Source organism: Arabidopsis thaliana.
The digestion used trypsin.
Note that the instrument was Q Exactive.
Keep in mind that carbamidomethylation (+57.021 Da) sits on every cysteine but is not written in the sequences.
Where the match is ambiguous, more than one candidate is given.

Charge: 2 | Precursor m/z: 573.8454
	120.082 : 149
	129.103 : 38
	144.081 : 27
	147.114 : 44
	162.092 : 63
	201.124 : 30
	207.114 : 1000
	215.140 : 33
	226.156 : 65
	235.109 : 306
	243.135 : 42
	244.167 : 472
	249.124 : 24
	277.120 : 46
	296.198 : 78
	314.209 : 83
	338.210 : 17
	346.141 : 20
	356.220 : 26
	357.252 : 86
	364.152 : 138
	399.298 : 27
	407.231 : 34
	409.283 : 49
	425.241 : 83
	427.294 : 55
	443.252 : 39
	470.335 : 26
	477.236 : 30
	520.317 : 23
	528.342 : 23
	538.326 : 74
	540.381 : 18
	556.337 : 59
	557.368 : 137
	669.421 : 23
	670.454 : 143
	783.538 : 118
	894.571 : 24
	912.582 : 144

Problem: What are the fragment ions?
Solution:
147.114,y_1 +K
244.167,y_2 +P
357.252,y_3 +L
470.335,y_4 +L
557.368,y_5 +S
670.454,y_6 +L
783.538,y_7 +L
912.582,y_8 +E
235.109,b_2 +SF
364.152,b_3 +E
477.236,b_4 +L
129.103,y_1-H2O
226.156,y_2-H2O
894.571,y_8-H2O
346.141,b_3-H2O
207.114,a_2
201.124,int. LS
215.140,int. EL-CO
243.135,int. EL
249.124,int. FE-CO
277.120,int. FE
296.198,int. LLS-H2O
314.209,int. LLS
338.210,int. ELL-H2O
356.220,int. ELL
427.294,int. LLSL
443.252,int. ELLS
120.082,immonium F

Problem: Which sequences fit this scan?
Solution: SFELLSLLPK
Probability correct: 99%
Other candidates: none found